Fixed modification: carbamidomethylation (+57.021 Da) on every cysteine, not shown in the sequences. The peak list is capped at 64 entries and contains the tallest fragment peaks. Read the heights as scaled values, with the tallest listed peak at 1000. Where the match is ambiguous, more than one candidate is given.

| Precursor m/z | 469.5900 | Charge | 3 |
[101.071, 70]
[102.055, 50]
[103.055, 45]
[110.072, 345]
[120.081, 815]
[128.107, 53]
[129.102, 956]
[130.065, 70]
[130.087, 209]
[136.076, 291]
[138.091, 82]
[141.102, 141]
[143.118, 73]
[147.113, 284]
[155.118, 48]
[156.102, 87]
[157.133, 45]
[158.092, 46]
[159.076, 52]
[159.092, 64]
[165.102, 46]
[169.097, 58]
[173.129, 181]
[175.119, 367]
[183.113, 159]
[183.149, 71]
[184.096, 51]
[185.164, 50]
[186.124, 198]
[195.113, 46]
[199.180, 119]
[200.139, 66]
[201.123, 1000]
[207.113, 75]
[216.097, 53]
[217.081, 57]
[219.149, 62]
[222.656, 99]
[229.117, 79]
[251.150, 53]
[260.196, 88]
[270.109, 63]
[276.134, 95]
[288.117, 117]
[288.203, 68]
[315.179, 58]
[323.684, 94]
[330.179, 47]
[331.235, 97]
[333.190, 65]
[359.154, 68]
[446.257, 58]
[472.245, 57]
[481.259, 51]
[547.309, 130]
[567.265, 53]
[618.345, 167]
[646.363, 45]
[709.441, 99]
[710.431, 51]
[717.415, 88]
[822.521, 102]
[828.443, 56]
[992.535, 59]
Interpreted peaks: 147.113 is y1, 260.196 is y2, 331.235 is y3, 446.257 is y4, 547.309 is y5, 618.345 is y6, 717.415 is y7, 646.363 is y12²⁺, 229.117 is b2, 481.259 is b9²⁺, 129.102 is y1-H2O, 130.087 is y1-NH3, 828.443 is y8-H2O, 472.245 is b9-H2O²⁺, 201.123 is a2, 270.109 is int ATD-H2O, 288.117 is int ATD, 333.190 is int GKF, 359.154 is int ATDA, 120.081 is imm(F)
Top candidate: DLGKFQ[Deamidated]VATDALK
Estimated probability: 95%
Could also be: none
Cleavages seen: 9 of 12
Organism: Homo sapiens

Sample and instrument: Species of origin: Homo sapiens. The sample: material: primary fibroblasts; treatment: untreated control; extract: cytoplasmic fraction; method: LC-MS/MS data-dependent, Q Exactive, label-free. Proteolysis was carried out with trypsin. Fragmentation was done with HCD.